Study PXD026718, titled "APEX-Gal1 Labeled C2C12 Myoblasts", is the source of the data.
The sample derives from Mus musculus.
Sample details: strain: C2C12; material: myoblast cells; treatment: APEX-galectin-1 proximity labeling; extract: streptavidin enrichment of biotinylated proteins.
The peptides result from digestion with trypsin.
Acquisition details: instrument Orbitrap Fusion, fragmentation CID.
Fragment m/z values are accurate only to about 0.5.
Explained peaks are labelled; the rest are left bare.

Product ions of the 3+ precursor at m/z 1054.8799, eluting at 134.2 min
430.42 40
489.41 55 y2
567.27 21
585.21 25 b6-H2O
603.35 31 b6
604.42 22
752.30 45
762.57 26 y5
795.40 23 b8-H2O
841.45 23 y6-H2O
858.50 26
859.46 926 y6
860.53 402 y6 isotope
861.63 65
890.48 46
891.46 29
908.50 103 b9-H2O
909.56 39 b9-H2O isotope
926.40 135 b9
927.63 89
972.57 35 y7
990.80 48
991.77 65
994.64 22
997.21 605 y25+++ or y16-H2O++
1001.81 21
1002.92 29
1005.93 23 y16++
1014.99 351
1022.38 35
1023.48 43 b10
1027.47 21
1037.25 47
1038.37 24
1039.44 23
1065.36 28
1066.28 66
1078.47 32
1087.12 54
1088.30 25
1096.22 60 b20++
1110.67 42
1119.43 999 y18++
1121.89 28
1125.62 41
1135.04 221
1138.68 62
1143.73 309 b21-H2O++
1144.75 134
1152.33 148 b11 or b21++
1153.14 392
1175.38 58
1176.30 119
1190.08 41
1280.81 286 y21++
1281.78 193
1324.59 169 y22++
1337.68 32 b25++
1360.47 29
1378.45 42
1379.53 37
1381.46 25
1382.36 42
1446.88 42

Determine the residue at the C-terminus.
Lysine (K)

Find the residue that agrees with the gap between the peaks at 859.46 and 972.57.
With a residue mass of 113.08, leucine or isoleucine (L/I) matches the gap of 113.11.

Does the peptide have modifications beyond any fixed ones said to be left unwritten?
Modified: yes (a TMT 6/10/11-plex tag on K27).

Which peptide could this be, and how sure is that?
SSPEDSPIIPETQVLHEETTIPGTDLK[TMT6plex]
Match confidence: high, 99%